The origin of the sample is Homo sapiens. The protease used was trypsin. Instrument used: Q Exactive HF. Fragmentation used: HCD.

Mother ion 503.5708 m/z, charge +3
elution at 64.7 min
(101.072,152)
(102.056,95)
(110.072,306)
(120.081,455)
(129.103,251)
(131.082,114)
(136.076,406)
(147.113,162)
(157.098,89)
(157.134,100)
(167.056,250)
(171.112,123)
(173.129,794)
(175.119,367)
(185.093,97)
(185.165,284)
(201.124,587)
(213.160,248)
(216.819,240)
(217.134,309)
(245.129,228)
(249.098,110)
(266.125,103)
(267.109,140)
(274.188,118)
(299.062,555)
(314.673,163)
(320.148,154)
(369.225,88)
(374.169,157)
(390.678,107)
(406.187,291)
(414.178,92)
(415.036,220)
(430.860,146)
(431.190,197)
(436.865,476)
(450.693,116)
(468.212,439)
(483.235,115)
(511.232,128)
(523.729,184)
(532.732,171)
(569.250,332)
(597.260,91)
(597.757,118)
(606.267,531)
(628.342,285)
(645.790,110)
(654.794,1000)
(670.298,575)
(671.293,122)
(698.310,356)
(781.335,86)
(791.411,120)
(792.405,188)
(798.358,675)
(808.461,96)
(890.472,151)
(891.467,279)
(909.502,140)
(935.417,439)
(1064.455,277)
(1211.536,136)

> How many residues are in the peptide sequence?
12 residues in total.

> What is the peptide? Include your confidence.
ISPFEHQTYCQR
Assignment confidence: very strong

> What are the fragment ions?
{"101.072": "imm Q", "102.056": "imm E", "110.072": "imm H", "120.081": "imm F", "136.076": "imm Y", "157.098": "SP-CO internal", "173.129": "a2", "175.119": "y1", "185.093": "SP internal", "201.124": "b2", "217.134": "PF-CO internal", "245.129": "PF internal", "249.098": "EH-H2O internal", "266.125": "HQ internal", "267.109": "EH internal", "374.169": "PFE internal", "390.678": "y6-H2O++", "406.187": "y3", "414.178": "FEH internal", "436.865": "y10+++", "468.212": "y7++", "511.232": "PFEH internal", "523.729": "y8-H2O++", "532.732": "y8++", "569.250": "y4", "597.260": "y9-H2O++", "597.757": "y9-NH3++", "606.267": "y9++", "645.790": "y10-H2O++", "654.794": "y10++", "670.298": "y5", "698.310": "y11++", "781.335": "y6-NH3", "798.358": "y6", "935.417": "y7", "1064.455": "y8", "1211.536": "y9"}